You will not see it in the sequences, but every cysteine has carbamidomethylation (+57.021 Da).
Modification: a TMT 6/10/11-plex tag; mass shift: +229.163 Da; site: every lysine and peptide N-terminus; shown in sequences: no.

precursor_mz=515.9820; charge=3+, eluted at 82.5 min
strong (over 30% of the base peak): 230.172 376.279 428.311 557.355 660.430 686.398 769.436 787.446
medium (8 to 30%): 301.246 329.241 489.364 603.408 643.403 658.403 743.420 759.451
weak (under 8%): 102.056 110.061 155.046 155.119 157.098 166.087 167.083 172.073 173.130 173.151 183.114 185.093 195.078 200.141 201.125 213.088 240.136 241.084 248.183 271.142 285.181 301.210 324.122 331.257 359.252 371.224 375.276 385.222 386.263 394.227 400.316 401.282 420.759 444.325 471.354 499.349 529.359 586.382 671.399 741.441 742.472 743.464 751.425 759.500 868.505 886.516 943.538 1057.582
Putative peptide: VVEETVGNIK 0.99
Modified residues: only the fixed ones
Chemical formula: C63[13C]8H122N14[15N]2O21
Calculated mass: 1544.9180 Da
Mass error: +4.0 ppm
Intensity explained: 86%
Bond coverage: 9 of 9
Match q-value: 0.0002
Protein match: Methyl-accepting chemotaxis sensory transducer with Cache sensor (Dhaf_3311, B8G2H9)
Position in protein: 607-616
Species: Desulfitobacterium hafniense
Stretches of unproven order: none
Interpreted peaks: y(1)+ = 376.279; b(4)+ = 686.398; y(4)+ = 660.430; b(3)+ = 557.355; b(5)+ = 787.446; b(5)-H2O+ = 769.436; cleaved tag = 230.172; b(2)+ = 428.311; y(2)+ = 489.364; b(1)+ = 329.241; y(4)-NH3+ = 643.403; y(3)+ = 603.408; a(4)+ = 658.403; a(1)+ = 301.246; a(5)+ = 759.451; internal GN = 172.073; b(7)+ = 943.538; imm(E) = 102.056; internal TV-CO = 173.130; a(3)+ = 529.359; internal TV-H2O = 183.114; y(3)-NH3+ = 586.382; y(5)+ = 759.500; b(8)+ = 1057.582; a(2)+ = 400.316; b(6)+ = 886.516; internal VGN = 271.142; y(5)-NH3+ = 742.472; b(6)-H2O+ = 868.505; internal TV = 201.125; y(1)-NH3+ = 359.252; internal VG = 157.098; y(2)-H2O+ = 471.354

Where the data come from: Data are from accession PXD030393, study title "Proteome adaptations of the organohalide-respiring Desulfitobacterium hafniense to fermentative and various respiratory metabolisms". Derived from Desulfitobacterium hafniense DCB-2. Recorded for this sample: strain: DCB-2; material: cells; extract: OFF-Gel peptide fraction; fraction: 02. Digestion was done with trypsin. Setup: Orbitrap Fusion Lumos, HCD.